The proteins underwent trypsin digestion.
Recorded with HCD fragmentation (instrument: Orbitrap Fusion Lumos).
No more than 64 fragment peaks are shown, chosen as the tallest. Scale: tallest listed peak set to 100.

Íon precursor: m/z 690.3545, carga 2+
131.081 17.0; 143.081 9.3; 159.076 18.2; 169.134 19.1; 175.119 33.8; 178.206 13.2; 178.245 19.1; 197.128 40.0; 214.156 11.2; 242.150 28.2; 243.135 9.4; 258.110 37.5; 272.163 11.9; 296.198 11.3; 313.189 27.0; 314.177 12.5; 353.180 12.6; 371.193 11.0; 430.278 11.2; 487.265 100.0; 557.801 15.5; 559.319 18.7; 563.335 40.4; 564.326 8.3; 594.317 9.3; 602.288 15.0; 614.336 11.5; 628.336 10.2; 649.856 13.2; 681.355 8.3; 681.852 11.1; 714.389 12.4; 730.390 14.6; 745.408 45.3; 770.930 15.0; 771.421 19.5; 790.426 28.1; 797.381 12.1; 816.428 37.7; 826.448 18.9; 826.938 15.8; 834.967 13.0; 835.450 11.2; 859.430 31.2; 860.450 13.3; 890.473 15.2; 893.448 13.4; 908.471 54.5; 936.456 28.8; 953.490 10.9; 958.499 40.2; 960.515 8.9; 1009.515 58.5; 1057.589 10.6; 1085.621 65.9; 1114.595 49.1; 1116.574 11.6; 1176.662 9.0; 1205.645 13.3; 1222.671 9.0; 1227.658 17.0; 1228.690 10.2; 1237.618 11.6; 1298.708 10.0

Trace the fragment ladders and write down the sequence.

The precursor has m/z 690.3545 and charge 2+, which gives a neutral mass of 1378.694 Da.

y ladder from the C-terminus, baseline water + proton = 19.018:
y1 175.119: +156.101 = R
y? 430.278: +255.159 = tentatively R + V, order unknown
y? 559.319: +129.041 = E
y? 745.408: +186.089 = W
y? 908.471: +163.063 = Y
y? 1009.515: +101.044 = T
y? 1237.618: +228.103 = tentatively D + L/I, or E + V, or M + P, or N + N, order unknown
Remaining mass between the last y ion and MH+: 142.08 = tentatively A + A

Take a proton (1.007) as the start and read the b series from the N-terminus:
b2 143.081: +142.074 = tentatively A + A
b3 258.110: +115.029 = D
b4 371.193: +113.083 = L/I

The steps fix [142.074 Da]DLTYWE[255.159 Da]R, where a mass stands for residues that they leave open. I and L are not distinguished.

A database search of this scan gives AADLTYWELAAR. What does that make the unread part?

The gap of 142.074 is AA, calculated 142.074.
The gap of 255.159 is LAA, calculated 255.158.
Its calculated mass is 1378.688 Da, and the precursor gives 1378.694.

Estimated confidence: 0.99
Peaks accounted for: 143.081 is b(2); 175.119 is y(1); 258.110 is b(3); 353.180 is b(4)-H2O; 371.193 is b(4); 430.278 is y(4); 559.319 is y(5); 681.355 is prec-H2O 2+; 681.852 is prec-H2O 2+ iso1; 745.408 is y(6); 908.471 is y(7); 1009.515 is y(8); 1237.618 is y(10)